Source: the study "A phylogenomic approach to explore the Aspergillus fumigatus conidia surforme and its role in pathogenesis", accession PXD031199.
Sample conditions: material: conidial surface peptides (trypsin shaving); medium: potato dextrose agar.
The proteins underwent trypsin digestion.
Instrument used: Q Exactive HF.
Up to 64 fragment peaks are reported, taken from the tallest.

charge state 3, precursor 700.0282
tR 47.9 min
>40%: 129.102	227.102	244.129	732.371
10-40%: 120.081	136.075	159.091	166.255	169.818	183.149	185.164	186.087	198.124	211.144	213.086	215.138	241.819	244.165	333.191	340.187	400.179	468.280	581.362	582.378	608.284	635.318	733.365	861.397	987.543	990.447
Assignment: LPEKLPESTIEEPSSQWK
Confidence in the match: 99%
Not ruled out: none close
Modifications: none
Share of listed intensity explained: 51%
Cleavages seen: 9 of 17
Neutral mass: 2097.063 Da
Stretches of unproven order: L1-P2, P6-I10, S14-Q16, W17-K18
Assigned peaks: 129.102 [y1-H2O], 159.091 [Imm-W], 183.149 [a2], 211.144 [b2], 333.191 [y2], 340.187 [b3], 400.179 [int(PSSQ)], 468.280 [b4], 581.362 [b5], 635.318 [y5], 732.371 [y6], 861.397 [y7], 990.447 [y8]